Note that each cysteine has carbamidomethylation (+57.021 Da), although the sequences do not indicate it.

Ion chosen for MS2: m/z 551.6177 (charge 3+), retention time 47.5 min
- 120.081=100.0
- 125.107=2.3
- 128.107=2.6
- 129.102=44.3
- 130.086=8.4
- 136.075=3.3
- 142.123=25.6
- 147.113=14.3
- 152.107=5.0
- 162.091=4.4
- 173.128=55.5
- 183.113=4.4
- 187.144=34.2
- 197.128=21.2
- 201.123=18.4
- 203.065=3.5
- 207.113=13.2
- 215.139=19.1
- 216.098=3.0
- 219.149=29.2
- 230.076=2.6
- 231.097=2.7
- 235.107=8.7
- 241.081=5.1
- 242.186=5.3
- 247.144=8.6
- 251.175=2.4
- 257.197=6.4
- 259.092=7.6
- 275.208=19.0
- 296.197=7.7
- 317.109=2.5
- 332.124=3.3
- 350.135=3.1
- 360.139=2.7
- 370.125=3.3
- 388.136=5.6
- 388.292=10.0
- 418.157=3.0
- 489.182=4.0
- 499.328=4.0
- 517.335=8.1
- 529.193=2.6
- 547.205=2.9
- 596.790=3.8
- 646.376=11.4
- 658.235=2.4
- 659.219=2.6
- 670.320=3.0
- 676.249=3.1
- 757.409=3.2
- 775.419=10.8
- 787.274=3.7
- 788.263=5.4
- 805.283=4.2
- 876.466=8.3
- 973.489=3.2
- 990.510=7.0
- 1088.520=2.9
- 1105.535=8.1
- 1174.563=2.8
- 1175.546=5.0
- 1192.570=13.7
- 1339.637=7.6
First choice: ITVFSDNTEEEIKK
Confidence: confident
Runners-up: none found
Calculated mass: 1651.8305 Da
Share of listed intensity explained: 89%
Bond coverage: 12 of 13
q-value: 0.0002
Taxon: Treponema denticola
Precursor neutral mass: 1651.831 Da
Assignments: y1 at 147.113, y2 at 275.208, y3 at 388.292, y4 at 517.335, y5 at 646.376, y6 at 775.419, y7 at 876.466, y8 at 990.510, y9 at 1105.535, y10 at 1192.570, y10++ at 596.790, y11 at 1339.637, y11++ at 670.320, b2 at 215.139, y1-H2O at 129.102, y1-NH3 at 130.086, y2-H2O at 257.197, y4-H2O at 499.328, y6-H2O at 757.409, y8-NH3 at 973.489, y9-NH3 at 1088.520, y10-H2O at 1174.563, y10-NH3 at 1175.546, b2-H2O at 197.128, b3-H2O at 296.197, a2 at 187.144, int. TV-CO at 173.128, int. TV-H2O at 183.113, int. TV at 201.123, int. SD at 203.065, int. FS-CO at 207.113, int. NT at 216.098, int. VF-CO at 219.149, int. DN at 230.076, int. TE at 231.097, int. FS at 235.107, int. EE-H2O at 241.081, int. IK at 242.186, int. VF at 247.144, int. EE at 259.092, int. SDN at 317.109, int. FSD-H2O at 332.124, int. FSD at 350.135, int. TEE at 360.139, int. EEE-H2O at 370.125, int. EEE at 388.136, int. SDNT at 418.157, int. TEEE at 489.182, F immonium at 120.081

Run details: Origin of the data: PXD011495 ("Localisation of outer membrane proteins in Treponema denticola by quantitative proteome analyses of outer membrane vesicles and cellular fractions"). Derived from Treponema denticola ATCC 35405. Conditions of this sample: strain: ATCC 35405. The protein sample was treated with trypsin for digestion. The mass spectrometer was Q Exactive.